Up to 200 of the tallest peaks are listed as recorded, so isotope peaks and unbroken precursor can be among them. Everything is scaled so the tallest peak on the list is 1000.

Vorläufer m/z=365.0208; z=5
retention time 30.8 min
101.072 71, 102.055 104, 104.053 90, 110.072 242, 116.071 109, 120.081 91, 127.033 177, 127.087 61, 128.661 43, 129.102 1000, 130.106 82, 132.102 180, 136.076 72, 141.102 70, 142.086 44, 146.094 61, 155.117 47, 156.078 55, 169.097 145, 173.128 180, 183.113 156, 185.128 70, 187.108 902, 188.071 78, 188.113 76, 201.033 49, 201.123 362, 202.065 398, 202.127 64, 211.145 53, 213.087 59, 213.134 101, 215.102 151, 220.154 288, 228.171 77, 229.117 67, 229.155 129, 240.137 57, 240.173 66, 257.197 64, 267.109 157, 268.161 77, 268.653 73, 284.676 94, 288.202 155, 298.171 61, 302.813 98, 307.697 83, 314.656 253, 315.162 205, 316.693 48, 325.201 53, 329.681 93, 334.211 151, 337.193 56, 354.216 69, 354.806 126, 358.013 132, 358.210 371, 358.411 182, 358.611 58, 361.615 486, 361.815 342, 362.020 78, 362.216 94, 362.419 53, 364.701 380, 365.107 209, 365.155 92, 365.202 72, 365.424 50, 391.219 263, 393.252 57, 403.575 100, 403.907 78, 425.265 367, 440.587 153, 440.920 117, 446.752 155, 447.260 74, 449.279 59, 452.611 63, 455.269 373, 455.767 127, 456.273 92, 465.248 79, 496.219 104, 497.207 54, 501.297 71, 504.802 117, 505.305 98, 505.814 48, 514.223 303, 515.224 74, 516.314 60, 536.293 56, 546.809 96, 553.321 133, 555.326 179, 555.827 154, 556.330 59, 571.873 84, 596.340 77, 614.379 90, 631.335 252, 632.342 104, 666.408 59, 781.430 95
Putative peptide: KKNLEVTVKDLQHRL
Match confidence: near certain
Modifications: none; Elemental formula: C80H141N25O23; Calculated mass: 1820.0632 Da; Intensity explained: 37%; Backbone bonds with an ion: 11 of 14; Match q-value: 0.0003; Order not fixed by the main ion series: N3-E5
Identified fragments:
101.07 immonium Q
102.06 immonium E
110.07 immonium H
129.10 b2++
132.10 y1
213.13 y3++
240.17 b2-NH3
257.20 b2
268.65 y4-NH3++
288.20 y2
354.22 b3-NH3
361.62 precursor-NH3^5
361.82 precursor-NH3^5 isotope
391.22 y6++
403.58 y10+++
403.91 y10+++ isotope
425.27 y3
446.75 y7-NH3++
455.27 y7++
455.77 y7++ isotope
456.27 y7++ 2nd isotope
504.80 y8++
505.31 y8++ isotope
536.29 y4-NH3
546.81 y9-NH3++
553.32 y4
555.33 y9++
555.83 y9++ isotope
556.33 y9++ 2nd isotope
596.34 b5-NH3
666.41 y5
781.43 y6

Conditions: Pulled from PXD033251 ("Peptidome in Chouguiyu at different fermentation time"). Derived from Siniperca chuatsi. Conditions of this sample: material: fermented fish (Chouguiyu); treatment: spontaneous fermentation; time: 8 days fermentation; extract: peptide extract (0.01 M HCl, ethanol deproteinised). Peptides analyzed as is, no protease digest. MS/MS on Q Exactive HF, fragmentation by HCD.